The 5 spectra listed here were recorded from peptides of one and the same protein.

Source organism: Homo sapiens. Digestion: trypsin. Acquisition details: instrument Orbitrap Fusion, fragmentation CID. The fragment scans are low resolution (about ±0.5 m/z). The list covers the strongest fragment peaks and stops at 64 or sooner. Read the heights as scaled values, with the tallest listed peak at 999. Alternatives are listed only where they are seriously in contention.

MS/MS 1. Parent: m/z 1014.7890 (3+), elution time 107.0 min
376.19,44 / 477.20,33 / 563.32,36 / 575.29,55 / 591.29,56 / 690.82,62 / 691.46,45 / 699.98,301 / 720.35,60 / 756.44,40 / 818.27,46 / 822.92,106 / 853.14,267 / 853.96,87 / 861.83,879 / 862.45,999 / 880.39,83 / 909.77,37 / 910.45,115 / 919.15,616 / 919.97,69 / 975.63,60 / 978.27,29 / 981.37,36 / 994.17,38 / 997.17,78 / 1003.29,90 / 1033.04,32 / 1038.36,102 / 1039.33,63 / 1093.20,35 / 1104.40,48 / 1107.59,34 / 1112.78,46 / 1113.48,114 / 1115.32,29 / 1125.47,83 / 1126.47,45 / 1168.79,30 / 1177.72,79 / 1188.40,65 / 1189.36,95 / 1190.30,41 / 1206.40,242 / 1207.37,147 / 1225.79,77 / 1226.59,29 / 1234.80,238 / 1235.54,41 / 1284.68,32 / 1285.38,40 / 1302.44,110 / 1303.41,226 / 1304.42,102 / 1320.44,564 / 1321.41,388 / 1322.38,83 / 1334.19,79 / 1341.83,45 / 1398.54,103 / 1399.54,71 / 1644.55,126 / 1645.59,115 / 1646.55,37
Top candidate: TC[+57.0215]VDVNEC[+57.0215]DLNPNIC[+57.0215]LSGTC[+57.0215]ENTK[+229.1629] (99%)
Explained peaks:
y1 +K[+229.1629]: 376.19
y2 +T: 477.20
y3 +N: 591.29
y4 +E: 720.35
y5 +C[+57.0215]: 880.39
y6 +T: 981.37
y7 +G: 1038.36
y8 +S: 1125.47
y8^2: 563.32
y10 +C[+57.0215]L: 1398.54
y10^2: 699.98
y11^2 +I: 756.44
y13^2 +PN: 861.83
y14^2 +N: 919.15
y15^2 +L: 975.63
y16^2 +D: 1033.04
y17^2 +C[+57.0215]: 1113.48
y18^2 +E: 1177.72
y19^2 +N: 1234.80
y21^2 +DV: 1341.83
b5: 575.29
b7 +NE: 818.27
b8 +C[+57.0215]: 978.27
b9 +D: 1093.20
b10 +L: 1206.40
b11 +N: 1320.44
b14 +PNI: 1644.55
b14^2: 822.92
b17^2 +C[+57.0215]LS: 1003.29
b23^2: 1334.19
b10-18: 1188.40
b10-17: 1189.36
b11-18: 1302.44
b11-17: 1303.41
y7 isotope: 1039.33
y8 isotope: 1126.47
b10-17 isotope: 1190.30
b10 isotope: 1207.37
b11-17 isotope: 1304.42
b11 isotope: 1321.41
b14 isotope: 1645.59

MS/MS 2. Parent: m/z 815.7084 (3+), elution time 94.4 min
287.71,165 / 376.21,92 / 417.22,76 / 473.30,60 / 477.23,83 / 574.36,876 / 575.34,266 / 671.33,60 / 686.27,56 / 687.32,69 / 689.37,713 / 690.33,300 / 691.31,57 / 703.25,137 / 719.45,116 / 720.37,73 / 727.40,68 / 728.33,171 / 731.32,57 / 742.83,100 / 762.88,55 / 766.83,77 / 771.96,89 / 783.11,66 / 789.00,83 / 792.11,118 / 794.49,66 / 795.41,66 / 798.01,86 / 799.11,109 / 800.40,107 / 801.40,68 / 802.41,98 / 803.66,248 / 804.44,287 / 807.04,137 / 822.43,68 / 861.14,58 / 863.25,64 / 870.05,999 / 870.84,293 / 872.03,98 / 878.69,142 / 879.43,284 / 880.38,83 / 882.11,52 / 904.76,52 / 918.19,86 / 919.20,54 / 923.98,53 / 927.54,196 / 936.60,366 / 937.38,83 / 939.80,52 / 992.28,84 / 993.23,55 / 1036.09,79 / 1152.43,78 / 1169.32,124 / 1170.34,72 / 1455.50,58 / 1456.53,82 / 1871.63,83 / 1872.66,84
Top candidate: NSPGSFIC[+57.0215]EC[+57.0215]SSESTLDPTK[+229.1629] (99%)
Explained peaks:
y1 +K[+229.1629]: 376.21
y2 +T: 477.23
y3 +P: 574.36
y3^2: 287.71
y4 +D: 689.37
y5 +L: 802.41
y11^2: 727.40
y12^2 +E: 792.11
b7: 703.25
b8 +C[+57.0215]: 863.25
b9 +E: 992.28
b10 +C[+57.0215]: 1152.43
b13 +SSE: 1455.50
b13^2: 728.33
b14^2 +S: 771.96
b15^2 +T: 822.43
b16^2 +L: 878.69
b17 +D: 1871.63
b17^2: 936.60
y4-18: 671.33
b7-17: 686.27
b13-18^2: 719.45
b14-18^2: 762.88
b16-18^2: 870.05
b17-18^2: 927.54
y3 isotope: 575.34
y4 isotope: 690.33
b9 isotope: 993.23
b17 isotope: 1872.66

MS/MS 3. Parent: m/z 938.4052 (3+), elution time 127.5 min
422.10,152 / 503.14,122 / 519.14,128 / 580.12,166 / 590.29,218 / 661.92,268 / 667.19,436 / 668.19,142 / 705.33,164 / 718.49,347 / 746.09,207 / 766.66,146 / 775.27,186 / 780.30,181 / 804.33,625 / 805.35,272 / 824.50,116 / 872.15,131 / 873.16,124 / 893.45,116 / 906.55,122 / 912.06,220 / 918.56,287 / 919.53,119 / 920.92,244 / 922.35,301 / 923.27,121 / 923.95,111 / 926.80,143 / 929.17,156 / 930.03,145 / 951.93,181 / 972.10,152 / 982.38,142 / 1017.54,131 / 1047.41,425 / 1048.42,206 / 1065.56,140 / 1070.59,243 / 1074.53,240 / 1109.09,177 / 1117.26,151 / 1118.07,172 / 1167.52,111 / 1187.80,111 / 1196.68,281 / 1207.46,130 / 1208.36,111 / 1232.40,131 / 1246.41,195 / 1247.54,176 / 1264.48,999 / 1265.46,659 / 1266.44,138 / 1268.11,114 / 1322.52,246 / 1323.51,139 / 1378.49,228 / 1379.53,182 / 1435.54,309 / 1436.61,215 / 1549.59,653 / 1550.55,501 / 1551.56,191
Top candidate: [+229.1629]-TC[+57.0215]VDVNEC[+57.0215]DLNPNIC[+57.0215]LSGTC[+57.0215]EN (99%)
Explained peaks:
y3 +C[+57.0215]EN: 422.10
y5 +GT: 580.12
y6 +S: 667.19
y7 +L: 780.30
y10 +NIC[+57.0215]: 1167.52
y11 +P: 1264.48
y12 +N: 1378.49
b3 +[+229.1629]-TC[+57.0215]V: 590.29
b4 +D: 705.33
b5 +V: 804.33
b7 +NE: 1047.41
b8 +C[+57.0215]: 1207.46
b9 +D: 1322.52
b10 +L: 1435.54
b10^2: 718.49
b11 +N: 1549.59
b11^2: 775.27
b15^2: 1017.54
b19^2: 1196.68
y6 isotope: 668.19
b5 isotope: 805.35
b7 isotope: 1048.42
b8 isotope: 1208.36
y11 isotope: 1265.46
b9 isotope: 1323.51
y12 isotope: 1379.53
b10 isotope: 1436.61
b11 isotope: 1550.55

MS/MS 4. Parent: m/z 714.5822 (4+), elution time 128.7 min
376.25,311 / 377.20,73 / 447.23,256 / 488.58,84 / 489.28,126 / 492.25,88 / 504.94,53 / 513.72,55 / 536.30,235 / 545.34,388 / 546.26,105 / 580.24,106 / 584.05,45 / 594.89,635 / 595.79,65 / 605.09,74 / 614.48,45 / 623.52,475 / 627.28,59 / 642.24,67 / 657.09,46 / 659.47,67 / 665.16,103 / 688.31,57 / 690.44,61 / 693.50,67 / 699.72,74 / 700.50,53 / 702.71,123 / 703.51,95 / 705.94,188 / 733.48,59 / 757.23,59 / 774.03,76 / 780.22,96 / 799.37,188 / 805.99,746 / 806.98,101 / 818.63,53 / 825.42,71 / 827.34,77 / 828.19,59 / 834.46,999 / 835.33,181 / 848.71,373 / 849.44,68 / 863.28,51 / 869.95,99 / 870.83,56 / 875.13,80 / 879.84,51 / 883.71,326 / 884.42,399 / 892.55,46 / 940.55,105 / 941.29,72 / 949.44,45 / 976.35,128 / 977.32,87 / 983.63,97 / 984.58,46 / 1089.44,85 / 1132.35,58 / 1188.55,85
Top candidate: QIC[+57.0215]PYGSGIIVGPDDSAVDMDEC[+57.0215]K[+229.1629] (99%)
Explained peaks:
y1 +K[+229.1629]: 376.25
y2 +C[+57.0215]: 536.30
y3 +E: 665.16
y4 +D: 780.22
y6^2 +DM: 513.72
y9^2 +SAV: 642.24
y10^2 +D: 699.72
y11^2 +D: 757.23
y12^2 +P: 805.99
y13^2 +G: 834.46
y14^2 +V: 883.71
y15^2 +I: 940.55
b8: 863.28
b9 +I: 976.35
b10 +I: 1089.44
b10^2: 545.34
b11 +V: 1188.55
b11^2: 594.89
b12^2 +G: 623.52
y1 isotope: 377.20
b9 isotope: 977.32

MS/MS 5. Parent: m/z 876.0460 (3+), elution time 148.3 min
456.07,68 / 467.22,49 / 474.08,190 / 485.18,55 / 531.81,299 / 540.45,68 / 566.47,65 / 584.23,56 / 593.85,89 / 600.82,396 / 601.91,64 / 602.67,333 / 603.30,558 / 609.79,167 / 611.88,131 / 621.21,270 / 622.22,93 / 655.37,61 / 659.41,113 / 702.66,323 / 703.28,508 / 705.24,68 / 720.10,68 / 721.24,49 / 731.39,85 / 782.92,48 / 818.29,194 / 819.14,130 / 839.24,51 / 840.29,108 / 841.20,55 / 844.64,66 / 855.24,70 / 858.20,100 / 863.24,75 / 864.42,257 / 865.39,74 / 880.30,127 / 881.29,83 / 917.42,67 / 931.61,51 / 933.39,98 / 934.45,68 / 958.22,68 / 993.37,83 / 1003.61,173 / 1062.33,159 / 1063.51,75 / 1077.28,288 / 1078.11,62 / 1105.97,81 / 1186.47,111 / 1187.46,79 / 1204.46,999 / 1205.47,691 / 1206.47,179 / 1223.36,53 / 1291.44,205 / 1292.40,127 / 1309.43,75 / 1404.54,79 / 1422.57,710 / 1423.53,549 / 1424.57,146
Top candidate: [+229.1629]-AC[+57.0215]EDIDEC[+57.0215]SLPNIC[+57.0215]VFGTC[+57.0215]H (99%)
Explained peaks:
y4: 474.08
y5 +F: 621.21
y7 +C[+57.0215]V: 880.30
y8 +I: 993.37
y10 +PN: 1204.46
y10^2: 602.67
y11^2 +L: 659.41
y13^2 +C[+57.0215]S: 782.92
b4: 705.24
b5 +I: 818.29
b6 +D: 933.39
b7 +E: 1062.33
b7^2: 531.81
b8^2 +C[+57.0215]: 611.88
b9 +S: 1309.43
b10 +L: 1422.57
b15^2: 1003.61
b16^2 +F: 1077.28
b17^2 +G: 1105.97
y4-18: 456.07
y10-18: 1186.47
y10-18^2: 593.85
b9-18: 1291.44
y12^2 or b10-18^2: 702.66
y5 isotope: 622.22
b5 isotope: 819.14
y7 isotope: 881.29
b6 isotope: 934.45
b7 isotope: 1063.51
y10 isotope: 1205.47
b9-18 isotope: 1292.40
b10 isotope: 1423.53

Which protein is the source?
Fibrillin-1 (FBN1, P35555).